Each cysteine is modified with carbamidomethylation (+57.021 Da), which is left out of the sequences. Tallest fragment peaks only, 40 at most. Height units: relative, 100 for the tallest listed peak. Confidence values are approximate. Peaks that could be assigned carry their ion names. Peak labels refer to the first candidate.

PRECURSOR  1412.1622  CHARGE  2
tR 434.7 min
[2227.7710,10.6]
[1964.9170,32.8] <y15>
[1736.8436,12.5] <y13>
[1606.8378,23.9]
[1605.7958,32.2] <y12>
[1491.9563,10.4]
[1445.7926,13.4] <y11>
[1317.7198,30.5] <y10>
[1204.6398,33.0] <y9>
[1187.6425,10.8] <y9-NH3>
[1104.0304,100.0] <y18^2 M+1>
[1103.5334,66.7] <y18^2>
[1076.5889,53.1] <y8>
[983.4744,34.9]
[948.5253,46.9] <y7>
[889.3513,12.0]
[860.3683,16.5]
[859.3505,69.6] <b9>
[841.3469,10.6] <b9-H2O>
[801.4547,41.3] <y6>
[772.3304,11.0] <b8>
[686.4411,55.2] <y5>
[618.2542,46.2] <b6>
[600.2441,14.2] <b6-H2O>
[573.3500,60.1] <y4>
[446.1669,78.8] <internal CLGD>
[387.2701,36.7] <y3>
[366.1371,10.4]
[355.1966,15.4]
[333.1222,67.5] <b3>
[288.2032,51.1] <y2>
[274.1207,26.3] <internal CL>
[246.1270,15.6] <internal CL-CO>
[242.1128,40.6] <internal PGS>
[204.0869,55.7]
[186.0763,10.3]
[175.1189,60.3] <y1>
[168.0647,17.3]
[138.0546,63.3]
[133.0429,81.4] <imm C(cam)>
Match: TACLGDPGSPMMCQLQQFDLWVLR
Conf.: near certain, 99%
PTMs: only the fixed ones
Mass error: +3.0 ppm
Share of listed intensity explained: 81%
Bonds covered: 17 of 23
Protein's organism: Homo sapiens
Precursor neutral mass: 2822.310 Da
Stretches of unproven order: T1-C3, L4-D6, P7-G8, P10-M11

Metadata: Species of origin: Homo sapiens. Conditions of this sample: material: ejaculated spermatozoa. Digested with trypsin. Frag. method: HCD.